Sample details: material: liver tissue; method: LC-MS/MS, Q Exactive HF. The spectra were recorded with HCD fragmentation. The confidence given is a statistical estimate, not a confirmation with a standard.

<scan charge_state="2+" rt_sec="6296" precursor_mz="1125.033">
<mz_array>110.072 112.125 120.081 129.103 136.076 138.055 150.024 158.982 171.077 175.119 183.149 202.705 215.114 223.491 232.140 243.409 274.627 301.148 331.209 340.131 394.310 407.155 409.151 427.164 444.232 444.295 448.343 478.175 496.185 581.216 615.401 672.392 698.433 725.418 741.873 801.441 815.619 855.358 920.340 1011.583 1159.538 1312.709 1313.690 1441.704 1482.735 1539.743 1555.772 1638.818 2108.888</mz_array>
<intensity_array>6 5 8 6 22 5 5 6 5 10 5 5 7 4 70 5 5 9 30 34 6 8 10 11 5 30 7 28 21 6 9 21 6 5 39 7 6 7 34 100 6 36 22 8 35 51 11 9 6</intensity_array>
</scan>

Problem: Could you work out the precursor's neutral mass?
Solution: 2248.051 Da, calculated as (m/z − 1.00728) × 2.

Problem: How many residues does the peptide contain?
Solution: Length: 19 residues.

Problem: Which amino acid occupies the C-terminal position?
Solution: Arginine (R).

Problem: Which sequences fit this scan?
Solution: C(+57.02)PVSSYNEWDPLEEVIVGR
Confidence: confident
Other contenders: -

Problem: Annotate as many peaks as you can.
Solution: 136.076: imm. Y; 175.119: y1; 215.114: y2-NH3; 232.140: y2; 331.209: y3; 407.155: YNE internal; 444.295: y4; 672.392: y6; 801.441: y7; 920.340: b8-NH3; 1011.583: y9; 1312.709: y11; 1441.704: y12; 1555.772: y13

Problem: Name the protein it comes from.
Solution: Glycine amidinotransferase, mitochondrial (GATM, P50440), residues 64 to 82.

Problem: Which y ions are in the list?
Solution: y1, y2, y3, y4, y6, y7, y9, y11, y12 and y13.

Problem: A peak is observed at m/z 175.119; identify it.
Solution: You are looking at y1 at m/z 175.119, which corresponds to the last residue (R), charge 1+.

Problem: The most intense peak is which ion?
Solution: Peak m/z 1011.583 -> y9: the last 9 residues (PLEEVIVGR), charge 1+.